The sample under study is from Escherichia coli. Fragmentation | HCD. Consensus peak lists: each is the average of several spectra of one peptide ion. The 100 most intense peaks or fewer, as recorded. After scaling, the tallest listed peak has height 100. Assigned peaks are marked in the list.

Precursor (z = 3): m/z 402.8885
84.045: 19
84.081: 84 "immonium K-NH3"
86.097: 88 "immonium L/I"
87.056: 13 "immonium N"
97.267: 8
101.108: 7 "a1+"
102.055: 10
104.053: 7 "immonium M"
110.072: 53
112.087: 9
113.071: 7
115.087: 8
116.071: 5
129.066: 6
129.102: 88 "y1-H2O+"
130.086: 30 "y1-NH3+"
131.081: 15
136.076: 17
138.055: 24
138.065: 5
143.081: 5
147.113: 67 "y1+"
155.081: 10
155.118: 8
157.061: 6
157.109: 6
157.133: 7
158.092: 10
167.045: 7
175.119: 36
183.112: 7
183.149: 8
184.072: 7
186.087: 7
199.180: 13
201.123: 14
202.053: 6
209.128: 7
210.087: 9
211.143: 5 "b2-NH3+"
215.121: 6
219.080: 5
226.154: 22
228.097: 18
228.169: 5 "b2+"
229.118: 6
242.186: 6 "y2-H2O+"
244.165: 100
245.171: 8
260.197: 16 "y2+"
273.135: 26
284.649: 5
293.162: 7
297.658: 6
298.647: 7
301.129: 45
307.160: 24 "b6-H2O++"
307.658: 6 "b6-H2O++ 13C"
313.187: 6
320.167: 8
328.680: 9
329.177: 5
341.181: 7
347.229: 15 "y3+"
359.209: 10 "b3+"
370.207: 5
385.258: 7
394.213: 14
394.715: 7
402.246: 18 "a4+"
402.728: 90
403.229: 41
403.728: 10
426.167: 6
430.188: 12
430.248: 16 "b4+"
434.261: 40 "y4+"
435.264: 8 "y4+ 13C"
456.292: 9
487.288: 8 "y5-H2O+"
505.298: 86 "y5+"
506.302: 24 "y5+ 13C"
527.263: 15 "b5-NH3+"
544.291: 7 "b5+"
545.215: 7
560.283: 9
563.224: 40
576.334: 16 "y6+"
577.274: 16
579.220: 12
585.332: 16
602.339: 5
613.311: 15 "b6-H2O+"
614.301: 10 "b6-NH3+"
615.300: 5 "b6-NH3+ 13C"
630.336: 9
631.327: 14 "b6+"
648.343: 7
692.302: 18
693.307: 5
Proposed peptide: KVMANSAASSLK
Match confidence: 0.99
Not ruled out: -
Molecular formula: C50H91N15O17S
Theoretical neutral mass: 1205.6438 Da
Explained intensity: 43%
Bonds covered: 10 of 11
Protein: Betaine aldehyde dehydrogenase (betB, P17445)
Order not shown by the fragments: K1-V2